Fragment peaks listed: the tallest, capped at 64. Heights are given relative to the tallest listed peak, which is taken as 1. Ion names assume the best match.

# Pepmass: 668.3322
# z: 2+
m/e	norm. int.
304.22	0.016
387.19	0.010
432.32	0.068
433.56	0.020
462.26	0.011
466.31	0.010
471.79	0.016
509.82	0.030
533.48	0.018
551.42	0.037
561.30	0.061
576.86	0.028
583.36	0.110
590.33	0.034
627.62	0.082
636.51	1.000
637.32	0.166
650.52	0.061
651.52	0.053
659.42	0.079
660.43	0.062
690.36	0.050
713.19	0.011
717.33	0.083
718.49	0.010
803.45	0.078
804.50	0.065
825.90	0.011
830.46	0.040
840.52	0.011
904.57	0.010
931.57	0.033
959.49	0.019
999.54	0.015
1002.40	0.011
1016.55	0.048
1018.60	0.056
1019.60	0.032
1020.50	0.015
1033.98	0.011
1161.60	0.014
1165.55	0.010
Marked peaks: y2 +ER at 304.22, y3 +K at 432.32, y4 +E at 561.30, y5 +E at 690.36, y6 +L at 803.45, y7 +Q at 931.57, y8 +S at 1018.60, y8++ at 509.82, y9++ +M(ox) at 583.36, b10 at 1161.60, precursor-H2O++ at 659.42, y8 isotope at 1019.60
Proposed sequence: GLM(ox)SQLEEKER (confidence 0.99)
Molecular formula: C54H94N16O21S | Share of listed intensity explained: 24% | Bond coverage: 9 of 10 | Organism: Homo sapiens | Measured neutral mass: 1334.650 Da

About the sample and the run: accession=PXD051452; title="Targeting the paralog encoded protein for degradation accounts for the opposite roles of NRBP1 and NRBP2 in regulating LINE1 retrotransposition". The sample comes from Homo sapiens. The sample: strain: MCF-7; material: cells; extract: immunoprecipitate, in-gel trypsin digest. Proteins were subjected to digestion with trypsin. Fragment tolerance: 0.5 m/z.